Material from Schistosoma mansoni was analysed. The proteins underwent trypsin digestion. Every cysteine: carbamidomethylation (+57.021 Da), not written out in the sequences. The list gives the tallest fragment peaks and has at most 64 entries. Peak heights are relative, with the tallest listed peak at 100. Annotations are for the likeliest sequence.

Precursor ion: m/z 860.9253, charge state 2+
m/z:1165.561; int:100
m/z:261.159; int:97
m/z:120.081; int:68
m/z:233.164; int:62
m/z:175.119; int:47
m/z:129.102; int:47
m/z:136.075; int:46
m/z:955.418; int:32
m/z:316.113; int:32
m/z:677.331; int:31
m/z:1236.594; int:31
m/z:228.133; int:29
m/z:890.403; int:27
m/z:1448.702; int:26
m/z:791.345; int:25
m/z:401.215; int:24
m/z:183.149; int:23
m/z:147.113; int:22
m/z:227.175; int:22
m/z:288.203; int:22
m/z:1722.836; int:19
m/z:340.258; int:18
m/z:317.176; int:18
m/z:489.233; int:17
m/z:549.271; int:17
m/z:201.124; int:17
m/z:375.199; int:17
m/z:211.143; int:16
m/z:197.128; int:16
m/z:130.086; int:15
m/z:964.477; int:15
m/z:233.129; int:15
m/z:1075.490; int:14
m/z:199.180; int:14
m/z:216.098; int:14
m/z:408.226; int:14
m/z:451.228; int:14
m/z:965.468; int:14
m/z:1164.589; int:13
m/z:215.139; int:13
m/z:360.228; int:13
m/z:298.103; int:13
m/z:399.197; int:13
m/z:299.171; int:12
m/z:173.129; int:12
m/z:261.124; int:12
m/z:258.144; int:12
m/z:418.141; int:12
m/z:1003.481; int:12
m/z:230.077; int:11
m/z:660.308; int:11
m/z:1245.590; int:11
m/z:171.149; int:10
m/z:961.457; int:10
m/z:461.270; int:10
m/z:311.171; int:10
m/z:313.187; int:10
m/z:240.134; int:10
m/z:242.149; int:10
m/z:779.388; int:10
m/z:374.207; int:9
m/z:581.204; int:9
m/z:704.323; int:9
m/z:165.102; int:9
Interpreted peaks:
- 129.102: y_1-H2O
- 130.086: y_1-NH3
- 147.113: y_1
- 261.159: y_2
- 298.103: b_3-H2O
- 316.113: b_3
- 360.228: y_3
- 461.270: y_4
- 660.308: y_6-NH3
- 964.477: y_8
- 1164.589: y_10
Proposed sequence: EGEIQSIWTSETVNK, 99%
Calculated monoisotopic mass: 1719.8315 Da; Intensity explained: 21%; Source protein: Family M13 non-peptidase homologue (M13 family) (A0A3Q0KBE3); Order not shown by the fragments: E1-E3, I4-Q5, S6-I7, W8-E11